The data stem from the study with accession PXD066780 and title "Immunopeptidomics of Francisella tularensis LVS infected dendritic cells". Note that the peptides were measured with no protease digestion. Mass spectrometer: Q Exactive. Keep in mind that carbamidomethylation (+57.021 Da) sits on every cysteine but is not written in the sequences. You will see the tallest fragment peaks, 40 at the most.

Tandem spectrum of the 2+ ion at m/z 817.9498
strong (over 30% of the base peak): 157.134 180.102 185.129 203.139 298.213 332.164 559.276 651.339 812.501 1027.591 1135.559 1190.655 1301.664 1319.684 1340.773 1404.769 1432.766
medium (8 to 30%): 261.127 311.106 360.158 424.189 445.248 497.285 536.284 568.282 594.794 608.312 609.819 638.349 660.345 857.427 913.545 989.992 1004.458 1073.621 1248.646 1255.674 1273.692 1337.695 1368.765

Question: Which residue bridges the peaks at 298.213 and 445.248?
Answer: The interval measures 147.035 and matches methionine (M) with oxidation, residue mass 147.035.

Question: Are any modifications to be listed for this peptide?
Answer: The answer is yes: oxidation on M4.

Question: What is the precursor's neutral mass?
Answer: Take the m/z, subtract 1.00728, multiply what remains by 2, and you get 1633.885 Da.

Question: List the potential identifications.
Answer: LALM[+15.9949]YNTPRAATIIA
Match probability: 0.99

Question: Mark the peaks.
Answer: 157.13 a2 | 185.13 b2 | 203.14 y2 | 261.13 internal-LM[+15.9949] | 298.21 b3 | 311.11 internal-M[+15.9949]Y | 332.16 internal-ALM[+15.9949] | 424.19 internal-LM[+15.9949]Y | 445.25 b4 | 497.29 internal-PRAAT | 608.31 b5 | 609.82 b11 2+ | 651.34 b12-H2O 2+ | 660.35 b12 2+ | 812.50 y8 | 913.55 y9 | 1027.59 y10 | 1190.66 y11 | 1255.67 b12-CH4SO | 1273.69 y12-CH4SO | 1301.66 b12-H2O | 1319.68 b12 | 1337.70 y12 | 1368.77 b13-CH4SO | 1404.77 a13 | 1432.77 b13

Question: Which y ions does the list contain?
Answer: y2, y8, y9, y10, y11 and y12.

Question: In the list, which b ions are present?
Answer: b2, b3, b4, b5, b11, b12 and b13.

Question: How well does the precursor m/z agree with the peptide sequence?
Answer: Calculated m/z: 817.9504; error: -0.7 ppm.

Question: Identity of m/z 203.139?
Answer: m/z 203.139 is labelled y2, which refers to the last 2 residues (IA), charge 1+.